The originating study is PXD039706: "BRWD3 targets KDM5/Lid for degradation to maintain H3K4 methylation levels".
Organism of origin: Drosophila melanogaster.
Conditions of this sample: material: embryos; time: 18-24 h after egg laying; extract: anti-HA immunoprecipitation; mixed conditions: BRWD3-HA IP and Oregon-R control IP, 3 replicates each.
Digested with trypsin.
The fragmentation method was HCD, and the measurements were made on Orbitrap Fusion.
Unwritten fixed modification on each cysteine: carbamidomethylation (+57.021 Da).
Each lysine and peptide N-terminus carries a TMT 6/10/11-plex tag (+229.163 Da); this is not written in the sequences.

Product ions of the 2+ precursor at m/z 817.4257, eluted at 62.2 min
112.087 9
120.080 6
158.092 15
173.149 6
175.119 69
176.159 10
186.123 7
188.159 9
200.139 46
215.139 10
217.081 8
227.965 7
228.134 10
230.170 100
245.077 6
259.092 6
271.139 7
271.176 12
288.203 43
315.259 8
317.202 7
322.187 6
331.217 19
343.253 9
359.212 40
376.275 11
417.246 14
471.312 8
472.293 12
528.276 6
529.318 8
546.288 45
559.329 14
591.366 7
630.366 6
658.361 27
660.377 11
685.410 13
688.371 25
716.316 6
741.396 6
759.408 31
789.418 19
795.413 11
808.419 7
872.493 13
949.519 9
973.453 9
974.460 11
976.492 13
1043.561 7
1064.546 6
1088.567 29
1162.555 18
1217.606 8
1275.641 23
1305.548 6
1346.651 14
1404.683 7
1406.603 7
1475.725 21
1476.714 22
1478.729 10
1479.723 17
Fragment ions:
imm(R-17) 112.09
y1-17 158.09
y1 175.12
int(TL) 215.14
int(TD) 217.08
tag ion 230.17
int(DE) 245.08
int(EE) 259.09
y2-17 271.18
y2 288.20
a1 331.22
b1 359.21
y3 417.25
b2 472.29
y4-18 528.28
b3 529.32
y4 546.29
a4 630.37
b4 658.36
b5-18 741.40
b5 759.41
parent-18^2 808.42
b6 872.49
y8 976.49
b8 1088.57
y10 1162.56
b9 1217.61
y11 1275.64
b10 1346.65
Top hit: ELGETLTDEELR (secure)
Modified residues: only the fixed ones; Theoretical neutral mass: 1632.8409 Da; Matched intensity: 61%; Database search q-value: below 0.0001; Measured neutral mass: 1632.837 Da; Residues whose order the peaks leave open: T7-D8